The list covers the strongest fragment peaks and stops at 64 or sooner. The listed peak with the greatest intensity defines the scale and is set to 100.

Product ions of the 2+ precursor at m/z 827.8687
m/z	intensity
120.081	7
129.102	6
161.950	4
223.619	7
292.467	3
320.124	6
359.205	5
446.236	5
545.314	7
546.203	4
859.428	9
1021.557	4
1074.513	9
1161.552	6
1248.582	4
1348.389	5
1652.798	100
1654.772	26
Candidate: FGDSSSSQNAEVSSPR, firm
Precursor error: -0.1 ppm
Protein's organism: Arabidopsis thaliana
Observed mass: 1653.723 Da
Order not fixed by the main ion series: F1-D3, S7-Q8, N9-V12, S14-R16
Matched peaks: 859.428 -> y8, 1074.513 -> y10, 120.081 -> imm F, 1161.552 -> y11, 320.124 -> b3, 359.205 -> y3, 446.236 -> y4, 1248.582 -> y12

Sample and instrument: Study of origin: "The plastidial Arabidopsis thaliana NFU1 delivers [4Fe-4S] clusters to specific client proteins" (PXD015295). Source organism: Arabidopsis thaliana. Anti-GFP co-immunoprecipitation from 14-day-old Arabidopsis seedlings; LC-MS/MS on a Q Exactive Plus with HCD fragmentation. Conditions of this sample: material: seedlings; time: 14 days; extract: anti-GFP co-immunoprecipitate. The sample was digested using trypsin. Processing: isotope clusters collapsed and converted to charge 1; other peaks left as measured.